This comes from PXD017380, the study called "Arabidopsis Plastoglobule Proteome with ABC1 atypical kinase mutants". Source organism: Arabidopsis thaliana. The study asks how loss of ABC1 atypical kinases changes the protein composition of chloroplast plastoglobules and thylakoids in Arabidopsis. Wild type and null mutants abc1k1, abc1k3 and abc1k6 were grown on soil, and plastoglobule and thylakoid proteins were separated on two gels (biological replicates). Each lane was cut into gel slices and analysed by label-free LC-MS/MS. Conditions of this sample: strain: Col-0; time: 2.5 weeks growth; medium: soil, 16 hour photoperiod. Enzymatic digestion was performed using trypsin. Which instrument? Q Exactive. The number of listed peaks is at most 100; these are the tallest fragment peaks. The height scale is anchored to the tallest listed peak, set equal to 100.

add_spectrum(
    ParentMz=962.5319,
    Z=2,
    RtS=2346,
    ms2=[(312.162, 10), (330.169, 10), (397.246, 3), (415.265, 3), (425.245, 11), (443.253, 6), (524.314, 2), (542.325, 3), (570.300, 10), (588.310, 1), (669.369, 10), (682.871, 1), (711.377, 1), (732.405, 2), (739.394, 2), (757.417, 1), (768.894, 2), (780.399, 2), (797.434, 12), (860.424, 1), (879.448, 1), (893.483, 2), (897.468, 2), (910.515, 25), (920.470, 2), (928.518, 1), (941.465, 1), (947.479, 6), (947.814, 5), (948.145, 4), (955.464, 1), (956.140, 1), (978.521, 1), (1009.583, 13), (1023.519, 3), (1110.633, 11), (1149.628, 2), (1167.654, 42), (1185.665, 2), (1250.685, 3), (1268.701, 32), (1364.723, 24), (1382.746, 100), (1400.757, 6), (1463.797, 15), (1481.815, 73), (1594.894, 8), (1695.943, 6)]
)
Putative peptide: no reliable match
Measured neutral mass: 1923.049 Da